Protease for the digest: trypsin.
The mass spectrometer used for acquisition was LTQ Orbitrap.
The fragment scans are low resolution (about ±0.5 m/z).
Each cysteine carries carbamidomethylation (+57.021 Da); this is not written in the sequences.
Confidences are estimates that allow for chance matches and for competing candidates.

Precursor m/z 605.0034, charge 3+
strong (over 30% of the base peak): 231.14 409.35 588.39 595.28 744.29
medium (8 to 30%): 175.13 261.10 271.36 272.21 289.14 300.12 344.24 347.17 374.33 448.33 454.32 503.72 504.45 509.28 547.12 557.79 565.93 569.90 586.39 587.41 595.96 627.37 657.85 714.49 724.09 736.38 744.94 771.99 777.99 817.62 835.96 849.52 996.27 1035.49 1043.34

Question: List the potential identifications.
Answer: AAQDIALAELPPTHPIR
Match confidence: high, 99%

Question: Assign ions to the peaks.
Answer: 409.35: y7(2+), 835.96: y15(2+), 736.38: b8-H2O, 771.99: y14(2+), 657.85: y12(2+), 595.96: b12(2+), 565.93: y10(2+), 714.49: y13(2+), 175.13: y1, 817.62: y7

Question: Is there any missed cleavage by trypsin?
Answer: No missed cleavages.

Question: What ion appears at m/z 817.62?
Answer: The ion y7 accounts for m/z 817.62: the last 7 residues (PPTHPIR), charge 1+.

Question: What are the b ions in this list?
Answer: b12.